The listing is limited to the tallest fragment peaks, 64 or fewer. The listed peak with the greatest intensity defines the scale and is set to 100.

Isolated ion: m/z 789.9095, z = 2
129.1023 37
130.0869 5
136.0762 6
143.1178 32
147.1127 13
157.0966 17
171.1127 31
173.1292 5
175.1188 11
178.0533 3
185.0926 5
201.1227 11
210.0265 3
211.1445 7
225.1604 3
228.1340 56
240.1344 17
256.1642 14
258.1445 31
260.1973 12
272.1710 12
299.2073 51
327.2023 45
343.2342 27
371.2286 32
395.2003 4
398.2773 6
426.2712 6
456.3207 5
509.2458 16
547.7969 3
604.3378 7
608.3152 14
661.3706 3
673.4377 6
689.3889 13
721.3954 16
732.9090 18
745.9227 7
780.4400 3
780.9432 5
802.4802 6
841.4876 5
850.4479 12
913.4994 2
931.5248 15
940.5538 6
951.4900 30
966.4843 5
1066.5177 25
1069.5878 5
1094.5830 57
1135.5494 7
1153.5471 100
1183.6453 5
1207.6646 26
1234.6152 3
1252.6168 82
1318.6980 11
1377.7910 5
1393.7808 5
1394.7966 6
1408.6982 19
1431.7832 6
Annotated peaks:
m/z 1153.5471: y10
m/z 1252.6168: y11
m/z 228.1340: b3
m/z 299.2073: a4
m/z 327.2023: b4
m/z 129.1023: internal VG-CO
m/z 143.1178: a2
m/z 171.1127: b2
m/z 951.4900: y8
m/z 1066.5177: y9
m/z 1408.6982: y13
m/z 157.0966: internal VG
m/z 721.3954: y6
m/z 509.2458: y4
m/z 608.3152: y5
m/z 256.1642: internal VGV
m/z 850.4479: y7
m/z 175.1188: y1
m/z 426.2712: b5
m/z 398.2773: a5
m/z 136.0762: Y immonium
m/z 395.2003: y3
m/z 1234.6152: y11-H2O
ID: AVGVVSDTELVNGYR (99%)
Precursor error: -0.3 ppm | Cleavages seen: 12 of 14 | Taxon: Frankia alni
Further peaks fit a co-eluting peptide: ISGLIYEETRGVLK (2+, m/z 789.45): y1 147.1127, b2 201.1227, b3 258.1445, y2 260.1973, b4 371.2286, y6 673.4377, y7 802.4802, y8 931.5248, y9 1094.5830, y10 1207.6646, b12 1318.6980, b13 1431.7832

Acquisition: Sample species: Frankia alni. The protein sample was treated with trypsin for digestion. Measured on Q Exactive HF.